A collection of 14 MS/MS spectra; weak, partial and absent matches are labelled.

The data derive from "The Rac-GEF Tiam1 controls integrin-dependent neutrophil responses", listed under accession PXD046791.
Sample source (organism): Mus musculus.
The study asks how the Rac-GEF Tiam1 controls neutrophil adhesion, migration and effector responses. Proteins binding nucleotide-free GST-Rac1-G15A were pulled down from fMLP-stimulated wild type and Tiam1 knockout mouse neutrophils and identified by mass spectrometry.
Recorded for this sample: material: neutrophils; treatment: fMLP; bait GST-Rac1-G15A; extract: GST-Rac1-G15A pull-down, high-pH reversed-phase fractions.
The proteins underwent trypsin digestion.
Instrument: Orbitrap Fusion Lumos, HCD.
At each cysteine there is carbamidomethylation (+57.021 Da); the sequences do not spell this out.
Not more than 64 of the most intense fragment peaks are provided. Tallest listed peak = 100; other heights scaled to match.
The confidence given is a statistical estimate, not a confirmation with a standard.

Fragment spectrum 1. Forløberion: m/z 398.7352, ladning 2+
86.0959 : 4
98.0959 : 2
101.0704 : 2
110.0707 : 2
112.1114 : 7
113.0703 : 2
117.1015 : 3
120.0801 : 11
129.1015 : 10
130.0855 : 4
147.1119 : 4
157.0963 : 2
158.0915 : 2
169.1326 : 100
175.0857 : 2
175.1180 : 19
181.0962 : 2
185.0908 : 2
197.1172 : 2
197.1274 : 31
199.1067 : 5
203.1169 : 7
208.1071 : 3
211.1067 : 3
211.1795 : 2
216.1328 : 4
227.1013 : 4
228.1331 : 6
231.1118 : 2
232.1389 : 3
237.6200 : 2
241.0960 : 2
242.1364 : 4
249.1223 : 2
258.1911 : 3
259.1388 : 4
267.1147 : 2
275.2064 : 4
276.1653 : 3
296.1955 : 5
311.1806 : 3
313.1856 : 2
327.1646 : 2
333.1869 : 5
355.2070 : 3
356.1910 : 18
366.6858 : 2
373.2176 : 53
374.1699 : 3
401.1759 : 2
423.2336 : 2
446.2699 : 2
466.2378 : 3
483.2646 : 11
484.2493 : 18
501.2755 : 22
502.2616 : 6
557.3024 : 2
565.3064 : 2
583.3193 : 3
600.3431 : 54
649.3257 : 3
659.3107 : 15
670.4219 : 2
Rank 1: unassigned

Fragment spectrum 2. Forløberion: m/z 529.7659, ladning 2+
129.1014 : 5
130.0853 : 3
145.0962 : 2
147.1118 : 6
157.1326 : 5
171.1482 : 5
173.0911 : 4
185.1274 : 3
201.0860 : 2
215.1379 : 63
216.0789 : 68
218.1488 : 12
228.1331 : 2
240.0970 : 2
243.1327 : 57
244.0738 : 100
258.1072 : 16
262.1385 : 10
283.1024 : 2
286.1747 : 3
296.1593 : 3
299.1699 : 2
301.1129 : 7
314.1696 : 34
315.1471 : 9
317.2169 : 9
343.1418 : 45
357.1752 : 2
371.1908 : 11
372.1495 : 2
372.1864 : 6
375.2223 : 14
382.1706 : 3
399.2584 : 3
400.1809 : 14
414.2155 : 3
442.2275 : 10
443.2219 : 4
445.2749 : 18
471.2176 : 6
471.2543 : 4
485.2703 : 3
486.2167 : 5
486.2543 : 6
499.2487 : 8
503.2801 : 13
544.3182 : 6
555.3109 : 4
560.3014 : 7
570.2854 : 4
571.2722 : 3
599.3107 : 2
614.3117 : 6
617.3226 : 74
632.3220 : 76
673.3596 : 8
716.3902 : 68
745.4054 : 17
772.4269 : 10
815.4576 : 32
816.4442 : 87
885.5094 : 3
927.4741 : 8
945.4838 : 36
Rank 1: no reliable match

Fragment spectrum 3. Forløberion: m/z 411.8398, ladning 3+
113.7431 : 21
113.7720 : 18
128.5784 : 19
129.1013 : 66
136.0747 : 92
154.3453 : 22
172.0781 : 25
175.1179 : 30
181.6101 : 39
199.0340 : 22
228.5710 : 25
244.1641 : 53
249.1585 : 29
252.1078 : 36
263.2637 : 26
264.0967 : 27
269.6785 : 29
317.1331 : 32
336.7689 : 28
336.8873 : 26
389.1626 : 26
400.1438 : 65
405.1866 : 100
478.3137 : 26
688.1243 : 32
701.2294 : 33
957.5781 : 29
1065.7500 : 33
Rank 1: no peptide assigned

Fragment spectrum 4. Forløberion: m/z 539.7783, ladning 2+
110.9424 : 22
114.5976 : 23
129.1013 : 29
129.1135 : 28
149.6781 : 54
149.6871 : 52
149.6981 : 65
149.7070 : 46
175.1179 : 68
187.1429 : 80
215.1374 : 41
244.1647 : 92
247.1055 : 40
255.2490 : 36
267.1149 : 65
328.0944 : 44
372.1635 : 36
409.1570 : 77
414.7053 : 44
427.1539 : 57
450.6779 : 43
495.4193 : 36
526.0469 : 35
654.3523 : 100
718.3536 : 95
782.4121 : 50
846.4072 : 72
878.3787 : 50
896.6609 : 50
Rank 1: unknown

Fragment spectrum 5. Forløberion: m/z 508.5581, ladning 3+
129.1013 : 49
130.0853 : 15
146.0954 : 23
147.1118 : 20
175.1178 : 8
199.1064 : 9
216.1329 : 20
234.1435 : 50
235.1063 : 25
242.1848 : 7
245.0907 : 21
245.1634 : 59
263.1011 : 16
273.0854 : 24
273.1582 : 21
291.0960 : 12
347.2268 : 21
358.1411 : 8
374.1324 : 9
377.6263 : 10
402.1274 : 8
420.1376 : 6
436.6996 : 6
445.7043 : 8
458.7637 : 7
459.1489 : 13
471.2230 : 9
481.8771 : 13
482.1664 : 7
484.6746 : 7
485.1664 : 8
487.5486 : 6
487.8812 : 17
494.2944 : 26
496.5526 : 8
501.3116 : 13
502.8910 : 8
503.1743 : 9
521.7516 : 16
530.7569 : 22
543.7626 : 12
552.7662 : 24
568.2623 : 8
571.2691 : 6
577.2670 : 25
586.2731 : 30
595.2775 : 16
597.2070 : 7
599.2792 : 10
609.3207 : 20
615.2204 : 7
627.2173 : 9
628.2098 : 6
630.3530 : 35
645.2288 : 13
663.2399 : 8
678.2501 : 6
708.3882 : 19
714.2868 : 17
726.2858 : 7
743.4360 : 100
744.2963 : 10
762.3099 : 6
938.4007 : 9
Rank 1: no reliable match

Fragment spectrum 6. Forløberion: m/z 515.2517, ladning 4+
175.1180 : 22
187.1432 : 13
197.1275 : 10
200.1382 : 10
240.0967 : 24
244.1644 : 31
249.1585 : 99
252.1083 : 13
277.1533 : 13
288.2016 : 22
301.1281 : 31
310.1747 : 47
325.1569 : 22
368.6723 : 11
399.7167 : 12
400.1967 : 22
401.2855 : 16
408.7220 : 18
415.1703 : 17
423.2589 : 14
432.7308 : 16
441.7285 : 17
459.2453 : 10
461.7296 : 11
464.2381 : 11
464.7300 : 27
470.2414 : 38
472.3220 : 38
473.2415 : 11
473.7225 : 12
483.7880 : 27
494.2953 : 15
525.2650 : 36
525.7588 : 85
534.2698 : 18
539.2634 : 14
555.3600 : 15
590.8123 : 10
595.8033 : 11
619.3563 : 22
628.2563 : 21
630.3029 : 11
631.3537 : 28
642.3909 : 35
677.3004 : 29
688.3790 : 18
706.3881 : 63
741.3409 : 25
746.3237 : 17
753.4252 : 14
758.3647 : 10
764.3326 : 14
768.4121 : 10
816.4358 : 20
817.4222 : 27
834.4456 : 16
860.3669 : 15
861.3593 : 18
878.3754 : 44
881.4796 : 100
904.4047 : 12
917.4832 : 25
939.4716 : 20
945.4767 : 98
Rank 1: no peptide assigned

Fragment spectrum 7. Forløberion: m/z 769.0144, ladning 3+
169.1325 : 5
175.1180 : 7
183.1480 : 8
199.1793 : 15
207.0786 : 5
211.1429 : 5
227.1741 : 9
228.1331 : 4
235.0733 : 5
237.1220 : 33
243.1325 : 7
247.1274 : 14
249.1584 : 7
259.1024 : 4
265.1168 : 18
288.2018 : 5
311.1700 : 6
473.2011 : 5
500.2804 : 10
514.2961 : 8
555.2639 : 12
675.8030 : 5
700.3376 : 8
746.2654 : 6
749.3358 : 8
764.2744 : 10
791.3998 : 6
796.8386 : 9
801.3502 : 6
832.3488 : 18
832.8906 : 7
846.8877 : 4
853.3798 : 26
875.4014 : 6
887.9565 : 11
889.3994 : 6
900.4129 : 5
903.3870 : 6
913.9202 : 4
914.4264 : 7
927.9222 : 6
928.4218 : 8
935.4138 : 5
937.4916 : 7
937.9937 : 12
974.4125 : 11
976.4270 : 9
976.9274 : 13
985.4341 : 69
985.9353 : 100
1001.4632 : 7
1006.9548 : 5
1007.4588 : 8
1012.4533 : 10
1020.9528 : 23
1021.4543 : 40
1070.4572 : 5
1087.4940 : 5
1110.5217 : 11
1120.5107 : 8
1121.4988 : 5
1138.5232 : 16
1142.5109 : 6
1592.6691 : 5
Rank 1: none found

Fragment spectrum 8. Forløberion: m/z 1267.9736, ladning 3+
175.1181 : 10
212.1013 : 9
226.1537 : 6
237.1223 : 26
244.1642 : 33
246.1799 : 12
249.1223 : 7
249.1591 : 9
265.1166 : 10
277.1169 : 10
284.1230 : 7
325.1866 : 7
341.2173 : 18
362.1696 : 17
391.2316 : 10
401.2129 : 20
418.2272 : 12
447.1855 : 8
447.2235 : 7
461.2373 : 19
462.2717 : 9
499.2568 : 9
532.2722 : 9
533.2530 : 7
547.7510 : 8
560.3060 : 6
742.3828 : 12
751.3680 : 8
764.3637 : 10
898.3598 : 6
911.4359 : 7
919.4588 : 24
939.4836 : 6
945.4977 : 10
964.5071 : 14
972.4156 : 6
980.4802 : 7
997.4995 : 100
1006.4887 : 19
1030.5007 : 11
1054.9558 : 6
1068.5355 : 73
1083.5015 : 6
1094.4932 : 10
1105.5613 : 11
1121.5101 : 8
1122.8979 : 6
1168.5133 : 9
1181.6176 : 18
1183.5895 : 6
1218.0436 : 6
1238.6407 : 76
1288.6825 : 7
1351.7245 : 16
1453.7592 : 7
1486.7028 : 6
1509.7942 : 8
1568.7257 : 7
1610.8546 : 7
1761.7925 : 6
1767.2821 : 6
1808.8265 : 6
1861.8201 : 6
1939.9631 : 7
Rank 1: none found

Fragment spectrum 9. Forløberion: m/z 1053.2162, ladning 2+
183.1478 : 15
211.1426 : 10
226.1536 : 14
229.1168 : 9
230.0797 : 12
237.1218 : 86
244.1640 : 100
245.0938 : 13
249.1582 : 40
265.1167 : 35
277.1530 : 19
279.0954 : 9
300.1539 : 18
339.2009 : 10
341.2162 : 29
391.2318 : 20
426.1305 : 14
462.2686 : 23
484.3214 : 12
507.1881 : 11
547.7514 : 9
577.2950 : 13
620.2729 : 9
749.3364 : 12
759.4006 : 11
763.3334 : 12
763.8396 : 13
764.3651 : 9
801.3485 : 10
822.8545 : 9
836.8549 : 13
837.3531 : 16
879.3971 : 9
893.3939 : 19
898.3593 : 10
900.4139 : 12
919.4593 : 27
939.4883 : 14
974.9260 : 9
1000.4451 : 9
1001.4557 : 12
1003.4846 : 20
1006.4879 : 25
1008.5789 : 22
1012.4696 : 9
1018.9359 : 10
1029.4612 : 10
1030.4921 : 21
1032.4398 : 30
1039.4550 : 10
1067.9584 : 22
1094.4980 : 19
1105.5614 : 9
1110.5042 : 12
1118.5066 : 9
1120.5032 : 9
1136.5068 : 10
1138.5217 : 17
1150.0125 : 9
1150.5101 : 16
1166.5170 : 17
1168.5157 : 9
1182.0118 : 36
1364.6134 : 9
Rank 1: no peptide assigned

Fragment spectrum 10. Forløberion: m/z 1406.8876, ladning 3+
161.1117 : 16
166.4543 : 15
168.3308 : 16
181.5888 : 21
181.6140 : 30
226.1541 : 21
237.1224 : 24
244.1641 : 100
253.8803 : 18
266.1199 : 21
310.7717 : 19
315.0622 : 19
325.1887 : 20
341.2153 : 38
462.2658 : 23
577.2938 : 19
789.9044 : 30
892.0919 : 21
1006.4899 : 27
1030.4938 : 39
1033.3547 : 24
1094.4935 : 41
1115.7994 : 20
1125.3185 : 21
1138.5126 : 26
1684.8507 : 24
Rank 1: unidentified

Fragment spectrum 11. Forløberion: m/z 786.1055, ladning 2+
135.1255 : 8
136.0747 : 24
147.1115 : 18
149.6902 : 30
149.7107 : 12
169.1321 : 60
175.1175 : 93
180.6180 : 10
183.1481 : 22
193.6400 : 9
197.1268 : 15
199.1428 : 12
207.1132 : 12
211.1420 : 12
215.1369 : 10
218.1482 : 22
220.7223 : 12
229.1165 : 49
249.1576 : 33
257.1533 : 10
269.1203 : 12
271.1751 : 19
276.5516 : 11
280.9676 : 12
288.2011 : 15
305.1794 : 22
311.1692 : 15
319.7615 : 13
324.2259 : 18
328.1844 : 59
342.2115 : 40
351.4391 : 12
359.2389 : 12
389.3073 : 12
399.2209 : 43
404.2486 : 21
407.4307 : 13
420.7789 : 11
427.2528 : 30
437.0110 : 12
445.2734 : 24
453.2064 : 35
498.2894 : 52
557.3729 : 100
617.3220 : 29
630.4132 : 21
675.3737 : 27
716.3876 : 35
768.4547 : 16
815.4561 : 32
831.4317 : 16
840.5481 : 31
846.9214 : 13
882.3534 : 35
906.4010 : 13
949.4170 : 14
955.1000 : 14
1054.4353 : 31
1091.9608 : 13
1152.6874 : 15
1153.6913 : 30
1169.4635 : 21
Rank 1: no reliable match

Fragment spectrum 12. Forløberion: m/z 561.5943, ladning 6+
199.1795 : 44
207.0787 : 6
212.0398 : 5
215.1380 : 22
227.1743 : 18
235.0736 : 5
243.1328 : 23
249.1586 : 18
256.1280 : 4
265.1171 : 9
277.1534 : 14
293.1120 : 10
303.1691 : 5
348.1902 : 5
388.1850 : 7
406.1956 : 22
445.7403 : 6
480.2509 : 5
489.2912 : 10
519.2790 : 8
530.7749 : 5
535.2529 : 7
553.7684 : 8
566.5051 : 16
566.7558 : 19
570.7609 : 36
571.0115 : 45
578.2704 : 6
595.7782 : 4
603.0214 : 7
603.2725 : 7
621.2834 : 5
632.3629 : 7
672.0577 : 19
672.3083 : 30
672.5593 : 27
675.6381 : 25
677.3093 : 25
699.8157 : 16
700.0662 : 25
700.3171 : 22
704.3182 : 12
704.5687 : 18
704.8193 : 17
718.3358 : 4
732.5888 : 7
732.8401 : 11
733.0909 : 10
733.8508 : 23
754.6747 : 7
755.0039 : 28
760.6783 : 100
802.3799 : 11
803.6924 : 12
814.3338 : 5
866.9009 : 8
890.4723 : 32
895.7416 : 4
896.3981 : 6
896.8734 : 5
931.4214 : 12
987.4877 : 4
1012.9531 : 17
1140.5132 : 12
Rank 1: not identified

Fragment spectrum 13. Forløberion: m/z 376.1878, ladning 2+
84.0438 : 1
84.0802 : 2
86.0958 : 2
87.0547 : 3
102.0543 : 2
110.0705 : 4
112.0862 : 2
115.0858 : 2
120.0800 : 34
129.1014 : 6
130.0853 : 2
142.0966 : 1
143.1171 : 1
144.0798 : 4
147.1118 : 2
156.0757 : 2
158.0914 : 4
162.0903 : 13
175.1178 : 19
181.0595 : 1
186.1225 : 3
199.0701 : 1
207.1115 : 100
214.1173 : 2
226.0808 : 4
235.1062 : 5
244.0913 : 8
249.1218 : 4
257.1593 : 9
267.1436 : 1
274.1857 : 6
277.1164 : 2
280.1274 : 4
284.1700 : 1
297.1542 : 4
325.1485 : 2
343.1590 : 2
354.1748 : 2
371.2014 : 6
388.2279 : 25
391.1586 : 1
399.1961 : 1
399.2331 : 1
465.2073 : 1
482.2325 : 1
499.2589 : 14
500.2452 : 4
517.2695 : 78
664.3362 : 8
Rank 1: no reliable match

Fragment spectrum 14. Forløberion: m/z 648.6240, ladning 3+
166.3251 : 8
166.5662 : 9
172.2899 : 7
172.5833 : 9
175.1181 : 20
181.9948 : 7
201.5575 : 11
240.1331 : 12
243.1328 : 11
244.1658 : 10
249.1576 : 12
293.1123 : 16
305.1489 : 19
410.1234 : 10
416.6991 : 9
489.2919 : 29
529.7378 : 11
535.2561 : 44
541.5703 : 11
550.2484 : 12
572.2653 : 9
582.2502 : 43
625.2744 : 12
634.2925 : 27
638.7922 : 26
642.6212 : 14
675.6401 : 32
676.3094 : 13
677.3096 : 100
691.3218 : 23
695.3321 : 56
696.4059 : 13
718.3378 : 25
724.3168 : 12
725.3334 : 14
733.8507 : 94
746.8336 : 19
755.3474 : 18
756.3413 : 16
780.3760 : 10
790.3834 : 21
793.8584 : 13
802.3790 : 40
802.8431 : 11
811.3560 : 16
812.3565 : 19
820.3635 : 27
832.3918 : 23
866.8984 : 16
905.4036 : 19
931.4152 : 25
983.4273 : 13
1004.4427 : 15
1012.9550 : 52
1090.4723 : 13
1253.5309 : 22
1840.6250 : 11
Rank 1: unassigned